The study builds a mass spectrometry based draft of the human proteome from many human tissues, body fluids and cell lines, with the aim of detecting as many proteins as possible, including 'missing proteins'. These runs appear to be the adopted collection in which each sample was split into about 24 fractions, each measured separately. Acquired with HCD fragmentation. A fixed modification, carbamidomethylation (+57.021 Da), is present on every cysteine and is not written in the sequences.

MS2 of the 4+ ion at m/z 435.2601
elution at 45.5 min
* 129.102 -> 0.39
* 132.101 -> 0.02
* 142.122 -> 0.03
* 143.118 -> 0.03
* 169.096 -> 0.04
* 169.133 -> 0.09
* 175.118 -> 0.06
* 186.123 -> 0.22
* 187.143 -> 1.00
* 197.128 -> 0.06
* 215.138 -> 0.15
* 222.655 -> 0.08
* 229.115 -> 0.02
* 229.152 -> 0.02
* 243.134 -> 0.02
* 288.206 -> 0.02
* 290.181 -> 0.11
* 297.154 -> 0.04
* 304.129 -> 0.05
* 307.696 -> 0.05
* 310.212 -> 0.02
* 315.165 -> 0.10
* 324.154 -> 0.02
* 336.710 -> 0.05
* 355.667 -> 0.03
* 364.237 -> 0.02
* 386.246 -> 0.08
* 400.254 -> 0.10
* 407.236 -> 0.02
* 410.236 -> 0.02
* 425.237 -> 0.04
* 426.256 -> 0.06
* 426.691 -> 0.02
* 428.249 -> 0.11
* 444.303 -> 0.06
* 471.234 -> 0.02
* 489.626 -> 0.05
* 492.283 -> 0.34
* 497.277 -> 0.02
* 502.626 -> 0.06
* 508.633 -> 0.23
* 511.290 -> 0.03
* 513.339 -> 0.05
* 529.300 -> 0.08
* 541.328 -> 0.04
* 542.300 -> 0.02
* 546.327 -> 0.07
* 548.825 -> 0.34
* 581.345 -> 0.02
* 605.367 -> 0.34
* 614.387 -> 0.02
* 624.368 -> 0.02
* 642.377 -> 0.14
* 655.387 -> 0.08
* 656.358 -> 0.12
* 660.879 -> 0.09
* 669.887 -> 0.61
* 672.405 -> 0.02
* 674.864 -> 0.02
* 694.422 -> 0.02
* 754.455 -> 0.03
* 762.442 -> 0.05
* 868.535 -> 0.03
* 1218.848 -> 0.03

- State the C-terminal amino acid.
  R (arginine).

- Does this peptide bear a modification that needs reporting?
  None to report.

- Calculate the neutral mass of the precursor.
  1737.011 Da, obtained as 4 × (m/z − 1.00728).

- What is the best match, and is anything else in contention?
    TIGKEIIDPVLDRIR | 99%

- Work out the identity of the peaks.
  175.118 y1
186.123 internal GK
187.143 a2
197.128 b2-18
215.138 b2
222.655 y3(2+)
243.134 internal EI
290.181 y7(3+)
297.154 internal GKE-18
310.212 internal PVL
315.165 internal GKE
336.710 y5(2+)
386.246 y6(2+)
400.254 b4
425.237 internal IDPV
426.256 y7-17(2+)
428.249 internal IGKE
444.303 y3
489.626 y12(3+)
492.283 y8(2+)
508.633 y13(3+)
511.290 b5-18
529.300 b5
542.300 y4-17
546.327 y14(3+)
548.825 y9(2+)
581.345 b11-18(2+)
605.367 y10(2+)
614.387 a6
624.368 b6-18
642.377 b6
655.387 y5-17
660.879 y11-18(2+)
669.887 y11(2+)
694.422 internal PVLDRI
754.455 y6-17
762.442 y13(2+)
868.535 y7

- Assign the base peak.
  At m/z 187.143 the ion is a2, which denotes the first 2 residues (TI), charge 1+, minus CO.

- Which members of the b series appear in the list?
  b2, b4, b5 and b6.

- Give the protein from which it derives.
  Tubulin alpha-4A chain (TUBA4A, P68366), residues 109 to 123.